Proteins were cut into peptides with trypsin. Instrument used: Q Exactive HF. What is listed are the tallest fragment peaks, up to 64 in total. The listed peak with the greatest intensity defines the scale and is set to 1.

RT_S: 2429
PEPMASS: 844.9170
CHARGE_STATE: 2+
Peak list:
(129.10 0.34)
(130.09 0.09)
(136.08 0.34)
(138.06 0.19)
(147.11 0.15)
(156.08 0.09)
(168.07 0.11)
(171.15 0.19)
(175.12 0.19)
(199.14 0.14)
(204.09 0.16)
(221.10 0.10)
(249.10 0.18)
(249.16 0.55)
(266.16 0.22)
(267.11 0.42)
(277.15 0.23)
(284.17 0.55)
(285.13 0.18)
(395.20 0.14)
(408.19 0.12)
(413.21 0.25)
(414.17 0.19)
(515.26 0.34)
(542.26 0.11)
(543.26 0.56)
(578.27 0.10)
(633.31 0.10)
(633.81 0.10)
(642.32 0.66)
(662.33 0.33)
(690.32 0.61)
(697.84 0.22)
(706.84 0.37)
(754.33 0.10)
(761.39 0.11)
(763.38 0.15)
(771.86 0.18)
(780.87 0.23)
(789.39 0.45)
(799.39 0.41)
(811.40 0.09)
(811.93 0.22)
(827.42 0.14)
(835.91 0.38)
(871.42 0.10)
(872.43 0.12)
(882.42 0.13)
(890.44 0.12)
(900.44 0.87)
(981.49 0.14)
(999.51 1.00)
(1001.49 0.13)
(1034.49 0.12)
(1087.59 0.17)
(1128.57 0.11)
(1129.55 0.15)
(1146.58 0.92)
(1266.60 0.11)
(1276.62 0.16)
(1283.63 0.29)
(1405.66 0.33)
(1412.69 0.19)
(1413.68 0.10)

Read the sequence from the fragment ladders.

The precursor at m/z 844.9170 with charge 2+ has a neutral mass of 1687.819 Da.

y ladder as read from the C-terminus, with water plus a proton (19.018) as the base:
y1 147.11: +128.09 = K
y2 284.17: +137.06 = H
y3 413.21: +129.04 = E
y4 542.26: +129.05 = E
y? 799.39: +257.13 = a gap, perhaps A + W, or E + K, or R + T
y? 900.44: +101.05 = T
y? 999.51: +99.07 = V
y? 1146.58: +147.07 = F
y? 1283.63: +137.05 = H
The whole peptide (MH+) lies 405.20 above the last y ion, matching a gap, left open

From a start of one proton (1.007), the b ions read from the N-terminal end:
b2 277.15: +276.14 = a gap, perhaps L/I + Y
b4 543.26: +266.11 = a gap, perhaps E + H
b5 690.32: +147.06 = F
b6 789.39: +99.07 = V
b7 890.44: +101.05 = T
b9 1034.49: +144.05 = a gap, perhaps G + S
b11 1276.62: +242.13 = a gap, perhaps E + L/I, or K + N
b12 1405.66: +129.04 = E
How far from the last b ion to MH+ minus water? 265.16 = a gap, perhaps H + K

Across the two ladders, b 277.15 to the complement of y 1283.63: 129.05 = E
Across the two ladders, b 1034.49 to the complement of y 542.26: 113.08 = L/I

Result: (276.14 Da)EHFVT(144.05 Da)LEEHK, incomplete where a mass is shown. I and L are not distinguished.

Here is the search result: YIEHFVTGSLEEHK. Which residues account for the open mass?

- YI: calculated 276.147, observed 276.14
- GS: calculated 144.053, observed 144.05
Total: 1687.821 Da calculated, 1687.819 Da from the precursor.

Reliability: 99%
Ion assignments: 129.10: y1-H2O+ | 130.09: y1-NH3+ | 136.08: imm. Y | 147.11: y1+ | 249.10: internal EH-H2O | 249.16: a2+ | 266.16: y2-H2O+ | 267.11: internal EH | 277.15: b2+ | 284.17: y2+ | 285.13: internal HF | 395.20: y3-H2O+ | 413.21: y3+ | 414.17: internal EHF | 515.26: a4+ | 542.26: y4+ | 543.26: b4+ | 633.31: y11-H2O++ | 633.81: y11-NH3++ | 642.32: y11++ | 662.33: a5+ | 690.32: b5+ | 697.84: y12-H2O++ | 706.84: y12++ | 761.39: a6+ | 763.38: y13++ | 771.86: b13++ | 789.39: b6+ | 799.39: y7+ | 835.91: prec-H2O++ | 872.43: b7-H2O+ | 890.44: b7+ | 900.44: y8+ | 981.49: y9-H2O+ | 999.51: y9+ | 1034.49: b9+ | 1128.57: y10-H2O+ | 1146.58: y10+ | 1266.60: y11-NH3+ | 1276.62: b11+ | 1283.63: y11+ | 1405.66: b12+